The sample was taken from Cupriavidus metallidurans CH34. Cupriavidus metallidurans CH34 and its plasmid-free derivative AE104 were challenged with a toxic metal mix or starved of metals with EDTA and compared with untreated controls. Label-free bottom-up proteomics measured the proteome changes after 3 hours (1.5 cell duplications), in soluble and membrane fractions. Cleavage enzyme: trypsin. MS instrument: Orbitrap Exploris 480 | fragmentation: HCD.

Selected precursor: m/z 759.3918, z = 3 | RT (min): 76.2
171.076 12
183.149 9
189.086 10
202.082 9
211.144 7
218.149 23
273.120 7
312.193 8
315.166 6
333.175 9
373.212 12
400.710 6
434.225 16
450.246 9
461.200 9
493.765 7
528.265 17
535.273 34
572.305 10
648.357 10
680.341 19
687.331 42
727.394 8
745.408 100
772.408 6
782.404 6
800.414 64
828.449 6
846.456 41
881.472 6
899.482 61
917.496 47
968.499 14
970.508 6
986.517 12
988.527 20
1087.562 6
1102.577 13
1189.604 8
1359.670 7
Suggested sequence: KADGSLDLVSTSNAATPLTTDAK
ID confidence: very strong, 99%
Also possible: none
Modifications: none
Elemental formula: C95H162N26O38
Calculated mass: 2275.1543 Da
Backbone bonds with an ion: 17 of 22
Protein match: Superoxide dismutase (sodB, Q1LR01)
Protein positions: 129-151
Explained peaks:
* 218.149 = y2
* 333.175 = y3
* 434.225 = y4
* 535.273 = y5
* 648.357 = y6
* 745.408 = y7
* 373.212 = y7++
* 846.456 = y8
* 917.496 = y9
* 988.527 = y10
* 1102.577 = y11
* 1189.604 = y12
* 315.166 = b3
* 572.305 = b6
* 687.331 = b7
* 800.414 = b8
* 400.710 = b8++
* 899.482 = b9
* 450.246 = b9++
* 986.517 = b10
* 493.765 = b10++
* 1087.562 = b11
* 1359.670 = b14
* 680.341 = b14++
* 727.394 = y7-H2O
* 828.449 = y8-H2O
* 782.404 = b8-H2O
* 881.472 = b9-H2O
* 968.499 = b10-H2O
* 171.076 = internal-ST-H2O
* 183.149 = internal-PL-CO
* 189.086 = internal-ST
* 202.082 = internal-SN
* 211.144 = internal-PL
* 273.120 = internal-SNA
* 312.193 = internal-TPL
* 528.265 = internal-PLTTD